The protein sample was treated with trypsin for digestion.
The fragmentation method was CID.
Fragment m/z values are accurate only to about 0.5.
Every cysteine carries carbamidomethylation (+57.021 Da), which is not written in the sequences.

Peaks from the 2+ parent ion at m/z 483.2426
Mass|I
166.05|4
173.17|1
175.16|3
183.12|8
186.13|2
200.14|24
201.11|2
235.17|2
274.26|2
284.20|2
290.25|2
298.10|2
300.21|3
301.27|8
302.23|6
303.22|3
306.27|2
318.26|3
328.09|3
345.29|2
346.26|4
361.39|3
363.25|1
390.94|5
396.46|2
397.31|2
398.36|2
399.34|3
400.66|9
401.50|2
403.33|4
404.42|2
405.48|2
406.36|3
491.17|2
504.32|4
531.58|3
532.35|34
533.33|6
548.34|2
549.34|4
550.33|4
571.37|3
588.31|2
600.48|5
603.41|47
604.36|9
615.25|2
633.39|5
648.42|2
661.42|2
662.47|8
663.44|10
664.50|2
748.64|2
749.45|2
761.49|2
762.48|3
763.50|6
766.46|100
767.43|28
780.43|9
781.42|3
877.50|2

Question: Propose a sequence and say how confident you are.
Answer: AQYAGNSVR (near certain, 99%)

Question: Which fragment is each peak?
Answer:
175.16,y1
274.26,y2
361.39,y3
532.35,y5
603.41,y6
766.46,y7
200.14,b2
363.25,b3
749.45,y7-NH3
877.50,y8-NH3
183.12,b2-NH3
346.26,b3-NH3
533.33,y5 isotope
604.36,y6 isotope
767.43,y7 isotope

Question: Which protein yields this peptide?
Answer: EF-hand domain-containing protein (B9G79_05675, A0A1Z3N6J7, Bdellovibrio bacteriovorus), residues 127 to 135.

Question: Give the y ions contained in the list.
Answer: y1, y2, y3, y5, y6 and y7.

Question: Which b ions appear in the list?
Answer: b2 and b3.

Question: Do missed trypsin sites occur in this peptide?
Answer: The peptide contains none.